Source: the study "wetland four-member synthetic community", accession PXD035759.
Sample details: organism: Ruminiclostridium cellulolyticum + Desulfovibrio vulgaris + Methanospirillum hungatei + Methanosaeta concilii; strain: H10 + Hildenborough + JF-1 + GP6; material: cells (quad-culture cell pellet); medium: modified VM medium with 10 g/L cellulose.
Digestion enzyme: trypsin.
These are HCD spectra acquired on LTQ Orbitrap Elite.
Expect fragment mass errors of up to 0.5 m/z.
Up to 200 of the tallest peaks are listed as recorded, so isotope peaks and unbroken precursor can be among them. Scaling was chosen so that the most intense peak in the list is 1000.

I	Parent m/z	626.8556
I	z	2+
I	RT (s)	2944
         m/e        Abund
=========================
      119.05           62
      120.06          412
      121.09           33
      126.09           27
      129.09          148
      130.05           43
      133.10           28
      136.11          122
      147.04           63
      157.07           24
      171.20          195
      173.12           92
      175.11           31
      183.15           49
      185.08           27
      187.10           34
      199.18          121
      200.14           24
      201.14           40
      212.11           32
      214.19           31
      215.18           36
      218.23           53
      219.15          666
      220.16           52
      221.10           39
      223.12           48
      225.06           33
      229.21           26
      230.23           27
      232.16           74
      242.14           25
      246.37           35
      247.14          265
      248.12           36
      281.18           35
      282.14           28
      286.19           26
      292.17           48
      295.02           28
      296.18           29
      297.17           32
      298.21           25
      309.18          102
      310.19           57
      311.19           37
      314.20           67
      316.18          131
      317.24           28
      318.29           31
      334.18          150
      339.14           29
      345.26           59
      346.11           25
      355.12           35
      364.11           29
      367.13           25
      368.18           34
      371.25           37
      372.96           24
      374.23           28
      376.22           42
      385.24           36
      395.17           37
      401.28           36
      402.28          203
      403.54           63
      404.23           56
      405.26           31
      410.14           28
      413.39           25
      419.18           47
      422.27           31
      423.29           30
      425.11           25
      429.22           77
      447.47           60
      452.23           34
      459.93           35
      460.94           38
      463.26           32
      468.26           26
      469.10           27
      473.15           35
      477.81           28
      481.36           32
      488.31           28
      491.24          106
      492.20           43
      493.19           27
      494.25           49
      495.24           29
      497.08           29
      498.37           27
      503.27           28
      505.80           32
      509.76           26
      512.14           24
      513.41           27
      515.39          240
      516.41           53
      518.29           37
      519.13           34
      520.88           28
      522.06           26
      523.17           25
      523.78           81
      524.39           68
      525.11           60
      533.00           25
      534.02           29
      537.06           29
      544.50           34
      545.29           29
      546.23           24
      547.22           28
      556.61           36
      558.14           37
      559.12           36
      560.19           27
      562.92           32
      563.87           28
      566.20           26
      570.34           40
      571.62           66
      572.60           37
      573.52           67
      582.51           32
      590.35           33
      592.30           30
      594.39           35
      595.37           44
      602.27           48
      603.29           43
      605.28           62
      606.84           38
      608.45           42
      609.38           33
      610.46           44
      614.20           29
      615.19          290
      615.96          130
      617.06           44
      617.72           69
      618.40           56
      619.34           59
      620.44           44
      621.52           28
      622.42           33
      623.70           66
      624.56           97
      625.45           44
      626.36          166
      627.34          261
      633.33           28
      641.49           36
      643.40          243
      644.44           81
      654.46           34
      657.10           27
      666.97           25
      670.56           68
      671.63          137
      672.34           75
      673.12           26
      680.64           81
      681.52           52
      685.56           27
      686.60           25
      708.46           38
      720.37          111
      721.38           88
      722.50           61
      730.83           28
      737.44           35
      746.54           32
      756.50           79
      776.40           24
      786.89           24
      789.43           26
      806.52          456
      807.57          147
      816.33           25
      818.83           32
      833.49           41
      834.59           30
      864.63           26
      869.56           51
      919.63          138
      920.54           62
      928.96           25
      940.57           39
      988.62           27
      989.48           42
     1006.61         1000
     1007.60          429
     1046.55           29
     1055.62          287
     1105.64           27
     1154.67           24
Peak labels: y1 +R (175.11) | y2 +G (232.16) | y3 +L (345.26) | y4 +G (402.28) | y5 +L (515.39) | y6 +Q (643.40) | y7 +Y (806.52) | y8 +L (919.63) | y9 +S (1006.61) | y10 +V (1105.64) | b2 +FV (247.14) | b3 +S (334.18) | y9-H2O (988.62) | b2-H2O (229.21) | b3-H2O (316.18) | b5-H2O (592.30) | b6-H2O (720.37) | b7-H2O (833.49) | a2 (219.15) | imm(Y) (136.11) | y5 M+1 (516.41) | y6 M+1 (644.44) | y7 M+1 (807.57) | y8 M+1 (920.54) | y9 M+1 (1007.60)
First choice: FVSLYQLGLGR
Reliability: firm, 99%
Competing matches: n/a
PTMs: none
Formula: C59H93N15O15
Theoretical neutral mass: 1251.6976 Da
Precursor mass error: -0.7 ppm
Matched intensity: 36%
Bond coverage: 10 of 10
From protein: Glycosyltransferase 36 (Ccel_1439, B8I1W7)
Protein's organism: Ruminiclostridium cellulolyticum
Residues the ladder does not order: none